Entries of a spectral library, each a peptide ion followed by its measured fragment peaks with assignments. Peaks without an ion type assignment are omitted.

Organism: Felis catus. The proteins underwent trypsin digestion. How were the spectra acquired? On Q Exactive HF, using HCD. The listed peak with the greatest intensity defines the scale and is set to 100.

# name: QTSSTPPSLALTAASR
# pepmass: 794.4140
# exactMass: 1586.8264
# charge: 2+
1083.616|100.0 y11
542.313|46.2 y11++
986.562|26.0 y10
212.103|18.7 b2-H2O
171.077|18.1 int(TS-H2O)
230.114|17.7 b2
185.092|15.2 int(PS)
1358.716|13.6 y14
175.119|13.1 y1
143.082|11.2 int(AA)
505.275|6.5 y5
202.118|6.2 a2
487.212|6.0 b5-H2O
689.392|6.0 y7
493.786|5.6 y10++
189.087|5.0 int(TS)
213.087|5.0 b2-NH3
1271.704|4.8 y13
115.087|4.8 int(AA-CO)
157.096|4.8 int(PS-CO)
1184.651|4.8 y12
1066.598|4.5 y11-NH3
618.362|4.2 y6
785.418|3.9 parent-H2O++
1065.609|3.6 y11-H2O
386.165|3.6 b4-H2O
173.093|3.3 int(TA)
404.221|3.2 y4
END
Posterior probability: 99%

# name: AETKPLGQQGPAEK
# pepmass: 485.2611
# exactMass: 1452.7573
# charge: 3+
129.102|100.0 y1-H2O
86.097|73.9 imm(L/I)
173.092|47.5 a2
147.113|42.9 y1
70.066|40.1 imm(P)
84.081|36.9 imm(K-NH3)
102.055|30.3 imm(E)
84.045|24.6 imm(E-H2O)
201.087|15.0 b2
258.145|14.1 y2-H2O
501.265|12.9 y5
130.086|12.5 y1-NH3
101.071|11.3 imm(Q)
101.108|9.6 imm(K)
276.155|9.4 y2
444.248|8.3 y4
612.299|6.6 y6-NH3
814.408|6.6 y8
298.142|5.6 int(PAE)
512.775|5.5 y10++
END
Posterior probability: 99%